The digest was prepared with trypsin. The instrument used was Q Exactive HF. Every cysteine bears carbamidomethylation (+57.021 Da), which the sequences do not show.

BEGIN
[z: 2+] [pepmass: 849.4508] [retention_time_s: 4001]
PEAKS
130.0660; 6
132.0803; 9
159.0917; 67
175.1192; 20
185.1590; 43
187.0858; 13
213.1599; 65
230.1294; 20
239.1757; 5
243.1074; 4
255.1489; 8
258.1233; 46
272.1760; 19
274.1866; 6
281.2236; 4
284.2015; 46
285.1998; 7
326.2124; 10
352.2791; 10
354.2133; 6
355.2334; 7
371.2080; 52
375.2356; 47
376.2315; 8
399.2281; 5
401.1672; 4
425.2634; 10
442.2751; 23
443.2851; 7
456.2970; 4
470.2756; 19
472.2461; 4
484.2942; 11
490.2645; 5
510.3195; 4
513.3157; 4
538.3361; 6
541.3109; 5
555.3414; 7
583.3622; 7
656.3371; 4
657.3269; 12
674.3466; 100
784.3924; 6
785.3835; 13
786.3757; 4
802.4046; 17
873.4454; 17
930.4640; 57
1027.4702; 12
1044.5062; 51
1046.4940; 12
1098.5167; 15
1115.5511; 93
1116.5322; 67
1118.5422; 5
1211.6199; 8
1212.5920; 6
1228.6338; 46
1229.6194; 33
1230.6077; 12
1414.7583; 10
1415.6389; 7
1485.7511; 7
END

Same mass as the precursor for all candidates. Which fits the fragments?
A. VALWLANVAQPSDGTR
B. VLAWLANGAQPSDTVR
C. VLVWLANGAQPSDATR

Chosen: B (VLAWLANGAQPSDTVR). b and y ions that find a matching peak: 8 for A, 16 for B and 3 for C.

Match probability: 0.99
Peak assignments: y_6 (674.3466), y_11 (1115.5511), imm(W) (159.0917), b_2 (213.1599), y_9 (930.4640), internal LAW (371.2080), y_10 (1044.5062), y_3 (375.2356), y_12 (1228.6338), internal AW (258.1233), b_3 (284.2015), y_1 (175.1192), internal AW-CO (230.1294), b_4 (470.2756), y_7 (802.4046), y_8 (873.4454), y_11-NH3 (1098.5167), y_7-NH3 (785.3835), y_6-NH3 (657.3269), y_10-NH3 (1027.4702), internal LAWL (484.2942), y_12-NH3 (1211.6199), y_14 (1485.7511), b_5 (583.3622), y_7-H2O (784.3924), y_2 (274.1866), y_4 (490.2645), internal ANG (243.1074), y_6-H2O (656.3371), y_4-H2O (472.2461), internal PSDT (401.1672)